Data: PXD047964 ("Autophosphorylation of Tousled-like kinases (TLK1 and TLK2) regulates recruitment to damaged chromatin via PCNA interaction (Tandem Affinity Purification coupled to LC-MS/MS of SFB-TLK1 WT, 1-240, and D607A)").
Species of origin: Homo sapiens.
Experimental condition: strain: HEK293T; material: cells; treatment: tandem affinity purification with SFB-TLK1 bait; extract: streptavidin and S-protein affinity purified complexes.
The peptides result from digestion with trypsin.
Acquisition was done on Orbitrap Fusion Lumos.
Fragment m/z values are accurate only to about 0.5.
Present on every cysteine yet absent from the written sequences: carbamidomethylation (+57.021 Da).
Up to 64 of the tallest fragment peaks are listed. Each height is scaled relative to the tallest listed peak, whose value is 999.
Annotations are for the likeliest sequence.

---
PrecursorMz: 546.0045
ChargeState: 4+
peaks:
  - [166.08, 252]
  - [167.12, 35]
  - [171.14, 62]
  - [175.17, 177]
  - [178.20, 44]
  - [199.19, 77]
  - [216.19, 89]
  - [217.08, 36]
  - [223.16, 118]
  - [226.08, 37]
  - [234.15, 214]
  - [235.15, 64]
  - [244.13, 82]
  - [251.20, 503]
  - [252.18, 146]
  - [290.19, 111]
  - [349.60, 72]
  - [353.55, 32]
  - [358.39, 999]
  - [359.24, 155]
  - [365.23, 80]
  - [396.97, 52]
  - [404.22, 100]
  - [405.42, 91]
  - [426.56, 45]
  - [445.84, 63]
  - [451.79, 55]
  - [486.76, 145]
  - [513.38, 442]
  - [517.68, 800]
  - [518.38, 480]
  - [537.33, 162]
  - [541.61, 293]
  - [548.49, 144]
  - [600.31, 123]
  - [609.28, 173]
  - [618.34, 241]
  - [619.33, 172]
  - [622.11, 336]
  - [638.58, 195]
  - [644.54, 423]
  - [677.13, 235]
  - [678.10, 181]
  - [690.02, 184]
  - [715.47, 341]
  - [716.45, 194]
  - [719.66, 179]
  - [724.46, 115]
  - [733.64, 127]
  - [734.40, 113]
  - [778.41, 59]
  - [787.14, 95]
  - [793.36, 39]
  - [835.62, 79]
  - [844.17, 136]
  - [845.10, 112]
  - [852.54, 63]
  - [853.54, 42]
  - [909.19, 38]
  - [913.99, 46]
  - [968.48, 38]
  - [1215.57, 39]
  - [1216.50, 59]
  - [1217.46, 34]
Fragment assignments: 175.17 is y1, 223.16 is a2, 251.20 is b2, 290.19 is y2, 358.39 is y6++, 365.23 is b3, 404.22 is y3, 486.76 is y12+++, 541.61 is precursor-H2O++++, 548.49 is y9++, 600.31 is y5-H2O, 609.28 is b5, 618.34 is y5, 622.11 is y10++, 644.54 is y16+++, 677.13 is y11-H2O++, 690.02 is y17+++, 715.47 is y6, 716.45 is y6 M+1, 724.46 is b6, 787.14 is y13++, 793.36 is b7-H2O, 852.54 is y7, 853.54 is y7 M+1, 909.19 is y15++
Sequence: IHNEDN(deam)SQFKDHPTLNDR
Assignment confidence: likely
Next best: IHNEDNSQ(deam)FKDHPTLNDR - unlikely
The fragments leave the site open.
From protein: Serine/threonine-protein kinase tousled-like 2 (TLK2, Q86UE8) | Protein positions: 444-461 | Species: Homo sapiens | Observed mass: 2179.989 Da